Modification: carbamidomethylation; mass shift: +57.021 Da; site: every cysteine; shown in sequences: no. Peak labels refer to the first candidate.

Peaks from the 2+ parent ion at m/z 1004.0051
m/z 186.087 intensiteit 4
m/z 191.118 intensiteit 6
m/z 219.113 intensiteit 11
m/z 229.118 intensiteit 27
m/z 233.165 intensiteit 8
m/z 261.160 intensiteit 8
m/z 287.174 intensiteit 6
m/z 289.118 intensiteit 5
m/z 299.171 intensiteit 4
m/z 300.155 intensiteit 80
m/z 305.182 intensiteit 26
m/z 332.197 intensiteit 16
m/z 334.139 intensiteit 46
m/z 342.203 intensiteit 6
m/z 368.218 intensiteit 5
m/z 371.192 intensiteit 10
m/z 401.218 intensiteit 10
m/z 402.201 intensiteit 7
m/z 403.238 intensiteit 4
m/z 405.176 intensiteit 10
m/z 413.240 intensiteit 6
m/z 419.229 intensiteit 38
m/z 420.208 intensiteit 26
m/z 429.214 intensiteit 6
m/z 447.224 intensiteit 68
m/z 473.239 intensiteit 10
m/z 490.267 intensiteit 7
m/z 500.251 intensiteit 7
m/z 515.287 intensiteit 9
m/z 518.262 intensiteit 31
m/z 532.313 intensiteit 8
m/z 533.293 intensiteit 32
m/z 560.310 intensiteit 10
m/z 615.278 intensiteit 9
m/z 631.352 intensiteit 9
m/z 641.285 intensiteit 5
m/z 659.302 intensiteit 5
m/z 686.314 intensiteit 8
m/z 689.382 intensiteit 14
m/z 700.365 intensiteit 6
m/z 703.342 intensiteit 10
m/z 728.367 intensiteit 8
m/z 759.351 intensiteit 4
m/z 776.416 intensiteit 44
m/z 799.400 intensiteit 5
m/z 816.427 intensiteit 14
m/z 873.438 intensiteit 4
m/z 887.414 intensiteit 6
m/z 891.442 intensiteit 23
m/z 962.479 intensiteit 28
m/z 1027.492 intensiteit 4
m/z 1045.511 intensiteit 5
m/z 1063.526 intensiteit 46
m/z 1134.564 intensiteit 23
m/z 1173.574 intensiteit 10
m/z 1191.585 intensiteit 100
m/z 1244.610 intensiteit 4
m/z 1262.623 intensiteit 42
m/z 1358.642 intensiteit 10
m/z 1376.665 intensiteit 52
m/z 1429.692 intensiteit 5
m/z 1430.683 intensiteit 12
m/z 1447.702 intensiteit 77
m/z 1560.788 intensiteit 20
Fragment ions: y3 at 305.182 | y4 at 420.208 | y5 at 533.293 | y7 at 689.382 | y8 at 776.416 | y9 at 891.442 | y10 at 962.479 | y11 at 1063.526 | y12 at 1134.564 | y13 at 1191.585 | y14 at 1262.623 | y15 at 1376.665 | y16 at 1447.702 | y17 at 1560.788 | b2 at 229.118 | b3 at 300.155 | b4 at 447.224 | b5 at 560.310 | b8 at 816.427 | b9 at 873.438 | y3-H2O at 287.174 | y4-H2O at 402.201 | y5-H2O at 515.287 | y13-H2O at 1173.574 | y14-H2O at 1244.610 | y16-H2O at 1429.692 | y16-NH3 at 1430.683 | b4-H2O at 429.214 | b7-NH3 at 728.367 | b8-NH3 at 799.400 | a4 at 419.229 | a5 at 532.313 | AN internal at 186.087 | AF-CO internal at 191.118 | AF internal at 219.113 | FI-CO internal at 233.165 | FI internal at 261.160 | IAN internal at 299.171 | AFI internal at 332.197 | DAF internal at 334.139
Peptide matches:
* IDAFIANAGATADSGVIDGTK (near certain, 99%)
Molecular formula: C86H139N23O32; Calculated monoisotopic mass: 2005.9956 Da; Precursor mass error: -0.0 ppm; Backbone bonds with an ion: 16 of 20; Protein match: L-xylulose reductase (BJF96_g3324, A0A2J8C9H0); Position in protein: 100-120; Precursor neutral mass: 2005.996 Da

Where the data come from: Sampled organism(s): Verticillium dahliae JR2. Enzymatic digestion was performed using trypsin. For these measurements the instrument was Q Exactive HF. Charge deconvolution was applied to those fragments whose charge was readable.